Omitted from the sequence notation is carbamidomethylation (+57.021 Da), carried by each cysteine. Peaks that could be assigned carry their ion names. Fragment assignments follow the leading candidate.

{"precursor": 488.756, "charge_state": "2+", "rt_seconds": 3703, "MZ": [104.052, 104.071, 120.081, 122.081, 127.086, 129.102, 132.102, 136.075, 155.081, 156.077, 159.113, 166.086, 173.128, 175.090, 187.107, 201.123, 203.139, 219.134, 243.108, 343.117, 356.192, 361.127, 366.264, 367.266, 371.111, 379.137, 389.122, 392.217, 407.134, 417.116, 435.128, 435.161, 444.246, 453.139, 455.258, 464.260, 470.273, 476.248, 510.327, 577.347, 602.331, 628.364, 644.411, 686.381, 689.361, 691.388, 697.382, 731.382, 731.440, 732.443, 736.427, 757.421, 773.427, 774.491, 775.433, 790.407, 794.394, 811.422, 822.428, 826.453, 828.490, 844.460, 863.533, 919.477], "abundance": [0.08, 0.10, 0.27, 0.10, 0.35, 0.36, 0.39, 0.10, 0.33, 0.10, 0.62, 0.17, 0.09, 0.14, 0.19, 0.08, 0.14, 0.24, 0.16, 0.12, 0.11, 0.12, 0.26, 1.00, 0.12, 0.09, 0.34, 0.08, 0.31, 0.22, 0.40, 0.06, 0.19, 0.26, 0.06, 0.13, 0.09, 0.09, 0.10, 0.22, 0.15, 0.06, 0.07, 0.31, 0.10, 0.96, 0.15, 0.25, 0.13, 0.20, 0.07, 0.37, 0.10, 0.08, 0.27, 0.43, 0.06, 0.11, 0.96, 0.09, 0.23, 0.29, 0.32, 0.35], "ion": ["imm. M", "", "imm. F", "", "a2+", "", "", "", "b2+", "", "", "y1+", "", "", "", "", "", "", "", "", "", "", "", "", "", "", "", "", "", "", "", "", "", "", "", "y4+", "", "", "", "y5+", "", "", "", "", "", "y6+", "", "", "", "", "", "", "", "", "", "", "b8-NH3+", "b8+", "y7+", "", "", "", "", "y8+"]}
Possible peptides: {"GPMNLRAAF": "99%"}
PTMs: none; Formula: C43H69N13O11S; Cleavages seen: 6 of 8; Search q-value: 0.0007; Protein: Transmembrane protein 177 (TMEM177, Q53S58); Taxon: Homo sapiens

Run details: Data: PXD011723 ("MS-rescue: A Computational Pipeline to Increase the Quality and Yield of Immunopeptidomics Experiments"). This one is from Homo sapiens. Recorded for this sample: strain: Jurkat; material: cells; health: T-cell acute lymphoblastic leukemia; treatment: lysis with Triton X-100; dose: 0.113% (w/v); detergent concentration: high relative to critical micelle concentration; extract: HLA class I immunoprecipitation (W6/32); fraction: pooled odd fractions. The peptides were measured without protease digestion. The peptides were measured on Orbitrap Fusion Lumos.